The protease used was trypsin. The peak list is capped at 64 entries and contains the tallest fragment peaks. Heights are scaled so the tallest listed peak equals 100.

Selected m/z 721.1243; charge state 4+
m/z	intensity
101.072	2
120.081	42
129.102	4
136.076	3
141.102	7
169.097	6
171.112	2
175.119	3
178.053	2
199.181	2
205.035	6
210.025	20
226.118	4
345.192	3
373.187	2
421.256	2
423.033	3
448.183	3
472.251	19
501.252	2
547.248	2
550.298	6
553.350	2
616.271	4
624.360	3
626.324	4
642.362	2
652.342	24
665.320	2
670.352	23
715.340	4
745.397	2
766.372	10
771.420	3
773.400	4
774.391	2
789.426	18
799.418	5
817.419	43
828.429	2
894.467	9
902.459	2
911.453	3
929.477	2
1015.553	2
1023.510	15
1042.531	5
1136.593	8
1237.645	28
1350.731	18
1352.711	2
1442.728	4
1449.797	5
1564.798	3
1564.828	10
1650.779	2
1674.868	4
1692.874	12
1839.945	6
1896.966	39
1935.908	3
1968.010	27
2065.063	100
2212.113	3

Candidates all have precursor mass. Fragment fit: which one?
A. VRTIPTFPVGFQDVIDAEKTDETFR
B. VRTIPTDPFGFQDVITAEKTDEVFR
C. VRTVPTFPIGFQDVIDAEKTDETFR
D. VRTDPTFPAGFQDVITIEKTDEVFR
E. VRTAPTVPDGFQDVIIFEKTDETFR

D; VRTDPTFPAGFQDVITIEKTDEVFR. Count of matched b and y ions: 1 for A, 7 for B, 2 for C, 22 for D and 1 for E.

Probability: 99%
Explained peaks:
175.119	y_1
421.256	y_3
550.298	y_4
665.320	y_5
766.372	y_6
894.467	y_7
1023.510	y_8
1136.593	y_9
1237.645	y_10
1350.731	y_11
1449.797	y_12
1564.828	y_13
1692.874	y_14
1839.945	y_15
1896.966	y_16
1968.010	y_17
2065.063	y_18
2212.113	y_19
472.251	b_4
670.352	b_6
817.419	b_7
1042.531	b_10
1674.868	y_14-H2O
120.081	b_2-NH3++
652.342	b_6-H2O
799.418	b_7-H2O
789.426	a_7
141.102	int PA-CO
169.097	int PA
226.118	int PAG
373.187	int FPAG
448.183	int GFQD
616.271	int PAGFQD
101.072	imm Q